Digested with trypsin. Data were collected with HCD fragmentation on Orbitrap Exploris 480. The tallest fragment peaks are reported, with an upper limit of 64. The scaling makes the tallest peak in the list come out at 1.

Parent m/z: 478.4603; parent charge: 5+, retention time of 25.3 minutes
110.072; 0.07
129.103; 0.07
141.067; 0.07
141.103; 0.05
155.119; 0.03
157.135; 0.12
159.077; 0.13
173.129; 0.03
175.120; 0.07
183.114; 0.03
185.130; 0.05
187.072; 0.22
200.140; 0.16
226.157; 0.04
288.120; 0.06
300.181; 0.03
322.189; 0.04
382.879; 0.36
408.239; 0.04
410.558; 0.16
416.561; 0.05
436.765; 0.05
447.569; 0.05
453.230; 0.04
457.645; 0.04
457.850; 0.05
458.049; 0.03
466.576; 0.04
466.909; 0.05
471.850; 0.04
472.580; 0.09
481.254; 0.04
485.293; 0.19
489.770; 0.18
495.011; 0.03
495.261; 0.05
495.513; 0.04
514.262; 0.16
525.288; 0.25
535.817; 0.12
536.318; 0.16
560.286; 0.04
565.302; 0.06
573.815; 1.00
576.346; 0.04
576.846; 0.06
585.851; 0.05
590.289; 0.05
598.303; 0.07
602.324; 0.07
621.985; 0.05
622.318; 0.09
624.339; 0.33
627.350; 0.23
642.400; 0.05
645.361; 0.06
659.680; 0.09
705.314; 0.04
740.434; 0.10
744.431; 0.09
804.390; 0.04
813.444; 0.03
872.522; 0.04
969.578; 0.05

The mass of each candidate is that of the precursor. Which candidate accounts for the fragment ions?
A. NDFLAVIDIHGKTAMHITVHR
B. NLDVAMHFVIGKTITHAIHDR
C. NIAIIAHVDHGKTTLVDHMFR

Selected: C, NIAIIAHVDHGKTTLVDHMFR.

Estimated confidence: high, 99%
Peak annotations: 624.339 y10(2+); 200.140 a2; 659.680 y17(3+); 622.318 y16(3+) 13C; 175.120 y1; 110.072 imm H; 598.303 y15(3+); 621.985 y16(3+); 590.289 y4; 416.561 y10(3+); 453.230 y3; 481.254 y12(3+); 560.286 y9(2+); 705.314 y5; 408.239 b8-NH3(2+); 804.390 y6; 322.189 y2
Likely interfering peptide: LRDEILVTPKVELVER, 4+, precursor 478.04. Ions: 514.262 b4; 627.350 b5; 645.361 y5; 740.434 b6; 744.431 y6; 872.522 y7; 969.578 y8